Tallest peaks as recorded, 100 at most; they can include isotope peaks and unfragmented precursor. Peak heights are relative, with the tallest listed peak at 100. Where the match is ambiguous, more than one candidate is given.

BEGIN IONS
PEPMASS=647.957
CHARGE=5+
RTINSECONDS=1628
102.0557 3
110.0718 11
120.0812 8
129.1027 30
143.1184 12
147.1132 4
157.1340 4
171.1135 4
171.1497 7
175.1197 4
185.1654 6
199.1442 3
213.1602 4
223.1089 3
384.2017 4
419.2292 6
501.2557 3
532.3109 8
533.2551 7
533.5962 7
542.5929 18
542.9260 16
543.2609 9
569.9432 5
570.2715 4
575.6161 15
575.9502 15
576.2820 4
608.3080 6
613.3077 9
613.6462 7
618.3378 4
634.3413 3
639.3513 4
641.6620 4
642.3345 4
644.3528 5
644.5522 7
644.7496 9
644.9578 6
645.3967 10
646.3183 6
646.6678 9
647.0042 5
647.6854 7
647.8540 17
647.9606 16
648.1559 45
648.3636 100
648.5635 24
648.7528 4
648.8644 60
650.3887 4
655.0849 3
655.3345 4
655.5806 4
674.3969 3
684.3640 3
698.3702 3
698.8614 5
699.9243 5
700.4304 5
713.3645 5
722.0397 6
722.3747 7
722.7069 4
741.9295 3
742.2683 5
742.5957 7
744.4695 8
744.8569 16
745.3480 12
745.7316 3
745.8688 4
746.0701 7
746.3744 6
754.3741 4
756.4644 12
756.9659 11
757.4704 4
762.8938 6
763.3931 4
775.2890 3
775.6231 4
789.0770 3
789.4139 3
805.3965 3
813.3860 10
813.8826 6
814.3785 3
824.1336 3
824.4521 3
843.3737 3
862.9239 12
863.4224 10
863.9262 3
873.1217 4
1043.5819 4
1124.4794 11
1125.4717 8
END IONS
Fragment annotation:
147.1132,y1
419.2292,y4
532.3109,y5
645.3967,y6
744.4695,y7
650.3887,y12²⁺
699.9243,y13²⁺
756.4644,y14²⁺
674.3969,y19³⁺
384.2017,b6²⁺
501.2557,b8²⁺
608.3080,b10²⁺
744.8569,b13²⁺
813.3860,b14²⁺
542.5929,b14³⁺
862.9239,b15²⁺
575.6161,b15³⁺
613.3077,b16³⁺
722.0397,b19³⁺
745.7316,b20³⁺
129.1027,y1-H2O
644.3528,p-H2O⁵⁺
644.5522,p-NH3⁵⁺
647.9606,p⁵⁺
185.1654,internal VI-CO
213.1602,internal VI
102.0557,E immonium
110.0718,H immonium
120.0812,F immonium
542.9260,b14³⁺+i
543.2609,b14³⁺+2i
575.9502,b15³⁺+i
576.2820,b15³⁺+2i
613.6462,b16³⁺+i
644.7496,p-NH3⁵⁺+i
648.1559,p⁵⁺+i
700.4304,y13²⁺+i
722.3747,b19³⁺+i
722.7069,b19³⁺+2i
746.0701,b20³⁺+i
756.9659,y14²⁺+i
757.4704,y14²⁺+2i
813.8826,b14²⁺+i
814.3785,b14²⁺+2i
863.4224,b15²⁺+i
863.9262,b15²⁺+2i
Possible sequences:
- HRPQFTPHVDTGDHVIVINAEKVILTGNK (99%)
PTMs: none
Elemental formula: C144H231N43O42
Monoisotopic mass: 3234.7262 Da
Matched intensity: 48%
Bond coverage: 15 of 28
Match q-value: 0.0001
Neutral mass: 3234.749 Da
Order not shown by the fragments: H1-T6, P7-H8, V9-D10, T11-D13, I18-N19, E21-K22, T26-N28

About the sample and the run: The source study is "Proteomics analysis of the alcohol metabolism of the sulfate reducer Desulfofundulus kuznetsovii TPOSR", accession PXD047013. Sample from Desulfofundulus sp. TPOSR. The sample: strain: TPOSR (DSM 110707); genome: GCF_011393055.1; material: cells; treatment: lactate (20 mM) as electron donor; time: mid-exponential phase. Digestion protease: trypsin. Tandem mass spectra were obtained on Orbitrap Exploris 480 by means of HCD fragmentation.